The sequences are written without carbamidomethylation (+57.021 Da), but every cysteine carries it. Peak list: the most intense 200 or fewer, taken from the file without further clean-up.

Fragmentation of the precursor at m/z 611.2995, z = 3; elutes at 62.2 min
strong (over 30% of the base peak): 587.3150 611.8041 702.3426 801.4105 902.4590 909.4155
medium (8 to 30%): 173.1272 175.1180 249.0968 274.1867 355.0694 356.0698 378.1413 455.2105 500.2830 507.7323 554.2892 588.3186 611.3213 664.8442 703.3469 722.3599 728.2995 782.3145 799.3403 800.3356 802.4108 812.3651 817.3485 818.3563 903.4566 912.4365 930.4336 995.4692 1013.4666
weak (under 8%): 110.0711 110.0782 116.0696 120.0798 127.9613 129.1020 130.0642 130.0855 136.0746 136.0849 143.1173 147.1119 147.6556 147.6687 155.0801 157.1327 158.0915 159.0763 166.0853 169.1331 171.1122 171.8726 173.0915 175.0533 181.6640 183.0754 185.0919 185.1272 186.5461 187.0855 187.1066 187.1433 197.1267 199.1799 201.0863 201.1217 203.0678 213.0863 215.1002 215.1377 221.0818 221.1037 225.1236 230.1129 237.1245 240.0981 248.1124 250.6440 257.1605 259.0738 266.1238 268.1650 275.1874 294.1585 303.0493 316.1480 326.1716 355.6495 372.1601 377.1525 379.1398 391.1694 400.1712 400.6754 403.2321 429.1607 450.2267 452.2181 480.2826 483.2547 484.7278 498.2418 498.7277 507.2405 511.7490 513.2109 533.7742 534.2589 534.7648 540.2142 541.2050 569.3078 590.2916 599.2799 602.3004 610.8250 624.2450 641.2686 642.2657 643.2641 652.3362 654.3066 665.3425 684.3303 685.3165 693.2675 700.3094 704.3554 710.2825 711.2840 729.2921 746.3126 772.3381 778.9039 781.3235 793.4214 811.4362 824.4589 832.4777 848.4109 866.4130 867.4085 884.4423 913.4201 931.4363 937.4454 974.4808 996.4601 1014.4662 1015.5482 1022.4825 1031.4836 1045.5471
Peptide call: QHEYTSALTVDSPEVR (confidence 0.99)
Chemical formula: C78H122N22O29; Share of listed intensity explained: 58%; Cleavages seen: 11 of 15; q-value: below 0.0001; From protein: 2'-acyl-2-O-sulfo-trehalose (hydroxy)phthioceranyltransferase PapA1 (papA1, P9WIK9); Protein positions: 215-230; Taxon: Mycobacterium tuberculosis; Neutral mass: 1830.877 Da; Order not shown by the fragments: Q1-H2, E3-S6
Fragment matches: imm. H (110.0711); imm. Y (136.0746); int(AL-28) (157.1327); y(1)-17 (158.0915); int(SA) (159.0763); int(TV-28) (173.1272); y(1) (175.1180); int(SP) (185.0919); int(AL) (185.1272); int(LT-28) (187.1433); int(LT-18) (197.1267); int(TV) (201.1217); int(DS) (203.0678); int(LT) (215.1377); b(2)-18 (248.1124); b(2)-17 (249.0968); y(4)(2+) (250.6440); y(2)-17 (257.1605); b(2) (266.1238); y(2) (274.1867); y(2) 13C (275.1874); y(5)(2+) (294.1585); int(TVD) (316.1480); int(PEV) (326.1716); b(3)-18 (377.1525); b(3)-17 (378.1413); b(7)-18(2+) (400.1712); b(7)-18(2+) 13C (400.6754); y(3) (403.2321); int(DSPE) (429.1607); y(4)-17 (483.2547); y(4) (500.2830); b(9)-18(2+) (507.2405); b(9)-17(2+) (507.7323); b(4)-18 (540.2142); b(4)-17 (541.2050); y(5)-18 (569.3078); y(5) (587.3150); y(5) 13C (588.3186); b(5)-18 (641.2686); y(6)-18 (684.3303); y(6)-17 (685.3165); y(6) (702.3426); y(6) 13C (703.3469); y(6) 13C2 (704.3554); b(6)-18 (728.2995); b(6)-17 (729.2921); b(6) (746.3126); b(7)-18 (799.3403); y(7) (801.4105); y(7) 13C (802.4108); b(7) (817.3485); b(7) 13C (818.3563); y(8)-18 (884.4423); y(8) (902.4590); y(8) 13C (903.4566); b(8) (930.4336); b(8) 13C (931.4363); b(9)-18 (1013.4666); b(9)-18 13C (1014.4662); y(9) (1015.5482); b(9) (1031.4836)

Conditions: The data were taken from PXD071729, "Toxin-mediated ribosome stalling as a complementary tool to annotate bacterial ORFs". In terms of species, the sample is from Mycobacterium tuberculosis H37Rv. Cleavage enzyme: trypsin. Mass spectrometer used: Orbitrap Eclipse.